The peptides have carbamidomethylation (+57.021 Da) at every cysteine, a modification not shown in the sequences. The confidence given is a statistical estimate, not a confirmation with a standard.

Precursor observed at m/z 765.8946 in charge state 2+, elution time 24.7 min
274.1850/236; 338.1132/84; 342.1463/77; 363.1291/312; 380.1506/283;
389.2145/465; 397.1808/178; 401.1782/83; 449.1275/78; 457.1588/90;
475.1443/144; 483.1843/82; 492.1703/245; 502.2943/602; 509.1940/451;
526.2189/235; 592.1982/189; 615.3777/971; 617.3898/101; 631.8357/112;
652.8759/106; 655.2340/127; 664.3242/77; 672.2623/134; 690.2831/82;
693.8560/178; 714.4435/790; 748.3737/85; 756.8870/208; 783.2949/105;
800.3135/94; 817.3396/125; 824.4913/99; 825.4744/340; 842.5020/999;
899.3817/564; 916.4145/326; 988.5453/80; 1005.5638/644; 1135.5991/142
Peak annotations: {"y2+": 274.19, "y3+": 389.21, "y4+": 502.29, "y5+": 615.38, "y6+": 714.44, "y7+": 842.50, "y8+": 1005.56, "y10++": 631.84, "b3+": 397.18, "b4+": 526.22, "b6+": 817.34, "b7+": 916.41, "y7-H2O+": 824.49, "y7-NH3+": 825.47, "y8-NH3+": 988.55, "b3-NH3+": 380.15, "b4-NH3+": 509.19, "b5-NH3+": 672.26, "b6-NH3+": 800.31, "b7-NH3+": 899.38, "precursor-H2O++": 756.89}
Matches:
#1 [Delta:H(2)C(2)]-QNQEYQVLLDVR, probability 75%

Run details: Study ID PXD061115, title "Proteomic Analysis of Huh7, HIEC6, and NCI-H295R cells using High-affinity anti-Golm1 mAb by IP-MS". The origin of the sample is Homo sapiens. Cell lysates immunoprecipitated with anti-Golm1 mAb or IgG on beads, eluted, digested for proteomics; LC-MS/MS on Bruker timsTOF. Recorded for this sample: strain: HIEC-6; treatment: control IgG pull-down; extract: immunoprecipitation. Digest: trypsin. Instrument used: Bruker Daltonics timsTOF series.